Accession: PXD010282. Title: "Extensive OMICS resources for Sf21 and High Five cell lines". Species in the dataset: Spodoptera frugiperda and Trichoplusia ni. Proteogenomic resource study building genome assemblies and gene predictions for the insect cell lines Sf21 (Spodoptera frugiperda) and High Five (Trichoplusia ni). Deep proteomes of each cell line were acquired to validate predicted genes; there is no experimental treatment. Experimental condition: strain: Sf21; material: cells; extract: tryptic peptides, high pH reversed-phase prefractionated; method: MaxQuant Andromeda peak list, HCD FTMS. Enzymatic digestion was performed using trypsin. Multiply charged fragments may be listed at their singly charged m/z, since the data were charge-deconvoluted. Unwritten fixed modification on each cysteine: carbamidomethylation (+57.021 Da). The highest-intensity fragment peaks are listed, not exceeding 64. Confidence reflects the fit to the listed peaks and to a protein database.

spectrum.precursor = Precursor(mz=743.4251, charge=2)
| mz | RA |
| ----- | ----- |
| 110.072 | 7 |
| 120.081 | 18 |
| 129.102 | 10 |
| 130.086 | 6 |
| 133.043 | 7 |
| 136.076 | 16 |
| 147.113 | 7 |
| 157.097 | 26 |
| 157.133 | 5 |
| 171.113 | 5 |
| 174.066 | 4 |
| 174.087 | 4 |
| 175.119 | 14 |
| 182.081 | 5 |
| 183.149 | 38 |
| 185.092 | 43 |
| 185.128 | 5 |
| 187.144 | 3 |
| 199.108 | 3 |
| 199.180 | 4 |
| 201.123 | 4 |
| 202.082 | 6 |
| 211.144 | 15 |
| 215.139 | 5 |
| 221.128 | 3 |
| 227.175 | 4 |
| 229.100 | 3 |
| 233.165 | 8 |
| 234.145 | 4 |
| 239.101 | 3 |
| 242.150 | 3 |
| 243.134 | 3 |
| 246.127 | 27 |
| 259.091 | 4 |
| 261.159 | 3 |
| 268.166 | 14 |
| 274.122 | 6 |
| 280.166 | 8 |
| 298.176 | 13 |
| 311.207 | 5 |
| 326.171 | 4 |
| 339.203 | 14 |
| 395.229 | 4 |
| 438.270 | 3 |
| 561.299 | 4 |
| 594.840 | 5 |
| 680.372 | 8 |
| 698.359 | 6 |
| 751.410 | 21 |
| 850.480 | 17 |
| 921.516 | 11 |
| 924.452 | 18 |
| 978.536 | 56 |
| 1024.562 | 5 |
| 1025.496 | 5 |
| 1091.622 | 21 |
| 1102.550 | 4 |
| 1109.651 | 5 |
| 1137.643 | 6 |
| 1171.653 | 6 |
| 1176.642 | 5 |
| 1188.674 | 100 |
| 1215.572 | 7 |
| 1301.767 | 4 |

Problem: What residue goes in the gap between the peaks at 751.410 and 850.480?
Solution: They sit 99.070 apart, and that matches valine (V) (residue mass 99.068).

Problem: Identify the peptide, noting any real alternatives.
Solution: SPIPLGAVATQLYR
Conf.: confident

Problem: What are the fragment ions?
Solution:
ion	m/z
immonium Y	136.08
a2	157.10
int. LG	171.11
y1	175.12
int. PI-CO	183.15
b2	185.09
int. PI	211.14
int. QL	242.15
int. PLG	268.17
b3-H2O	280.17
b3	298.18
int. PLGA	339.20
b4	395.23
int. PLGAV	438.27
y11(2+)	594.84
y5	680.37
y6	751.41
y7	850.48
y8	921.52
y9	978.54
y10	1091.62
y11-NH3	1171.65
y11	1188.67
y12	1301.77

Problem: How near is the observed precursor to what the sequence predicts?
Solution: The calculated m/z is 743.4248, so the error is +0.4 ppm.

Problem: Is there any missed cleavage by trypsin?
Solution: None.

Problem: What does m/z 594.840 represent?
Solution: m/z 594.840 is due to y11(2+), that is, the last 11 residues (PLGAVATQLYR), charge 2+.

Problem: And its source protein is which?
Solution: 3-hydroxyisobutyrate dehydrogenase (LOC118264573, A0A9R0CXU1, Spodoptera frugiperda), residues 280 to 293 (not unique: other genes encoding it, 2).